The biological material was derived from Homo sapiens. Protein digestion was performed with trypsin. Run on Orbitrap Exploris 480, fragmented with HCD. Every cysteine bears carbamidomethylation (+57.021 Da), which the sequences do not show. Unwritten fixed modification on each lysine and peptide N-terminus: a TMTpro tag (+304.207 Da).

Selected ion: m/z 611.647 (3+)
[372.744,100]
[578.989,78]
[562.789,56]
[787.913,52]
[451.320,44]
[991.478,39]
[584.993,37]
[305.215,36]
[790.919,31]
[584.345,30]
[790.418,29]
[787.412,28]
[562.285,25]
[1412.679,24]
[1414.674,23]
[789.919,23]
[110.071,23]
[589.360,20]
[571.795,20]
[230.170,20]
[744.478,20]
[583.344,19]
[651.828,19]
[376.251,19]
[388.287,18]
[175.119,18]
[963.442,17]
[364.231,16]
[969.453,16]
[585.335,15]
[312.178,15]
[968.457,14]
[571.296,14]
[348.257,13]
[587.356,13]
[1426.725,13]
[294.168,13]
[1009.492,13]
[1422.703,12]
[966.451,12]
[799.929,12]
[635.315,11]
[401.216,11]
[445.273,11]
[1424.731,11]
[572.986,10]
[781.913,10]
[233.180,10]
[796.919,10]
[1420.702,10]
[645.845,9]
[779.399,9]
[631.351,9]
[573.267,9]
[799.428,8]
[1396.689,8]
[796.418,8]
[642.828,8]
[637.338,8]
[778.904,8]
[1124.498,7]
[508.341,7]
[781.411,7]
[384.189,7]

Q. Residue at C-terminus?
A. K = lysine.

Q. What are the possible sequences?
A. AS(ph)WGSTDHRK [95%]

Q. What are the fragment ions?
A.
  451.32 y1
  744.48 y3
  372.74 y3++
  645.85 y8++
  376.25 b1
  364.23 y3-NH3++
  637.34 y8-NH3++
  445.27 b2-H3PO4
  631.35 b3-H3PO4
  991.48 b7-H3PO4
  642.83 b9-H3PO4++
  348.26 a1
  578.99 precursor-H3PO4+++
  110.07 immonium H
  305.22 intact tag

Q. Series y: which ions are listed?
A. y1, y3 and y8.

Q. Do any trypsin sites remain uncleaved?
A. n = 1; after R9.

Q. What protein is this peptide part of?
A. Protein FAM117A (FAM117A, Q9C073), residues 144 to 153.